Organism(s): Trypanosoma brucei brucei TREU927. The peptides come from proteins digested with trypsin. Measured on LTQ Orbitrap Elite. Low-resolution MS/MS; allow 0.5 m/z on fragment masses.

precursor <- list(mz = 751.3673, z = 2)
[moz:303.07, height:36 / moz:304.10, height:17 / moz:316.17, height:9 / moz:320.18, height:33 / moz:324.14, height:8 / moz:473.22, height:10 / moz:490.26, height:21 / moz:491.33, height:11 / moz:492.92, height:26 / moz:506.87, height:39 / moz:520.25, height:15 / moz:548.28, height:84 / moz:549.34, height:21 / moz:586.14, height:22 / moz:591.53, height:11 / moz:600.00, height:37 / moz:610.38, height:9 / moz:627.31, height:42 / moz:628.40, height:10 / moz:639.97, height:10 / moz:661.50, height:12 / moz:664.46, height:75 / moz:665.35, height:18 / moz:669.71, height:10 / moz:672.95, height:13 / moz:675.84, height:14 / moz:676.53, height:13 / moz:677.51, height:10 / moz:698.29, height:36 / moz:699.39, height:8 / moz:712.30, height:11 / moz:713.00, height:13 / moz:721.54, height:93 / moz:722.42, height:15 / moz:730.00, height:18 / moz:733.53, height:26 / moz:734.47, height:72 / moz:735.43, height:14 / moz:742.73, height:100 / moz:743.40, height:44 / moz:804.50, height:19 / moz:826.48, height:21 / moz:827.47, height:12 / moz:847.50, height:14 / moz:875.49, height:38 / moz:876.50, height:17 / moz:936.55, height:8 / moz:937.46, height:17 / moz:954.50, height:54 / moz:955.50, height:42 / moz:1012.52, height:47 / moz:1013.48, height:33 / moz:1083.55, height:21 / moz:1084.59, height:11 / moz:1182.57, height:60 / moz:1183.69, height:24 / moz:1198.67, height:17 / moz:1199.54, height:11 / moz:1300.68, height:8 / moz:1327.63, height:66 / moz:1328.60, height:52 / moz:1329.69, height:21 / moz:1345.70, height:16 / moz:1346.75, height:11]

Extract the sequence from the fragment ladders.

The neutral mass calculated from the precursor m/z 751.3673 and charge 2+ is 1500.720 Da.

y ions in order from the C-terminus, measured from water plus a proton (19.018):
y? 490.26: +471.24 = an unread stretch
y? 627.31: +137.05 = H
y? 698.29: +70.98 = A
y? 826.48: +128.19 = K/Q
y? 954.50: +128.02 = K/Q
y? 1083.55: +129.05 = E
y? 1182.57: +99.02 = V
Difference between MH+ and the last y ion: 319.16 = maybe R + Y; order not shown

b series, read from the N-terminus, beginning at a proton (1.007):
b2 320.18: +319.17 = maybe R + Y; order not shown
b4 548.28: +228.10 = maybe D + L/I, or E + V, or M + P, or N + N; order not shown
b6 804.50: +256.22 = a gap consistent with K/Q + K/Q
b7 875.49: +70.99 = A
b8 1012.52: +137.03 = H
b9 1198.67: +186.15 = W
b10 1327.63: +128.96 = E
Delta mass, final b ion to full peptide (MH+ minus water): 156.09 = R

Result: [319.17]VE(K/Q)(K/Q)AHWER, incomplete where a mass is shown.

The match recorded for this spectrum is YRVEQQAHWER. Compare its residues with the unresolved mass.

Gap 319.17 -> YR (319.164)
Peptide mass: 1500.722 Da (calculated).

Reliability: firm, 99%
What each peak is: 742.73 p-H2O++; 548.28 b(4)+; 664.46 b(10)++; 1327.63 b(10)+; 1182.57 y(9)+; 954.50 y(7)+; 1328.60 b(10)+ 13C; 1012.52 b(8)+; 627.31 y(4)+; 955.50 y(7)+ 13C; 506.87 b(8)++; 875.49 b(7)+; 600.00 b(9)++; 303.07 b(2)-NH3+; 698.29 y(5)+; 1013.48 b(8)+ 13C; 320.18 b(2)+; 1183.69 y(9)+ 13C; 826.48 y(6)+; 490.26 y(3)+; 1083.55 y(8)+; 549.34 b(4)+ 13C; 804.50 b(6)+; 937.46 y(7)-NH3+; 876.50 b(7)+ 13C; 1198.67 b(9)+; 520.25 a(4)+; 847.50 a(7)+; 827.47 y(6)+ 13C; 1084.59 y(8)+ 13C; 1199.54 b(9)+ 13C; 473.22 y(3)-NH3+; 628.40 y(4)+ 13C; 610.38 y(4)-NH3+; 699.39 y(5)+ 13C